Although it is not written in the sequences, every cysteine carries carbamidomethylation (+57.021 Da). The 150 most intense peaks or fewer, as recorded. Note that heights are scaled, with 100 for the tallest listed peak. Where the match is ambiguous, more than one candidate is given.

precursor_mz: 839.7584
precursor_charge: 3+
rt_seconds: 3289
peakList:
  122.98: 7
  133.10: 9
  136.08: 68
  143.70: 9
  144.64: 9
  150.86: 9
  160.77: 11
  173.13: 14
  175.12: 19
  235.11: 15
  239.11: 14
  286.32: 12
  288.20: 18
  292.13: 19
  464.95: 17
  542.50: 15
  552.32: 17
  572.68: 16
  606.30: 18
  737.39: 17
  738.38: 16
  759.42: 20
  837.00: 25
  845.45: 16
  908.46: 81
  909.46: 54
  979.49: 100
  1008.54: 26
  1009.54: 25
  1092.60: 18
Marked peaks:
136.08 → Imm-Y
175.12 → y1
235.11 → b2
288.20 → y2
292.13 → internal-YQ
552.32 → y4
737.39 → y6
908.46 → y8
909.46 → y8+i
979.49 → y9
1092.60 → y10
Ranking:
#1 YAMQALDIYQVQIAGNGQTYIR as its M+1 isotope 0.90
Modified residues: none
Formula: C112H174N30O34S
Matched intensity: 60%
Bonds covered: 8 of 21
Source protein: Transformation/transcription domain-associated protein (TRRAP, Q9Y4A5)
Protein positions: 595-616
Protein's organism: Homo sapiens
Precursor neutral mass: 2516.253 Da (M+1 peak)

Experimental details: The sample under study is from Homo sapiens. Enzyme: trypsin. Fragmentation method: HCD.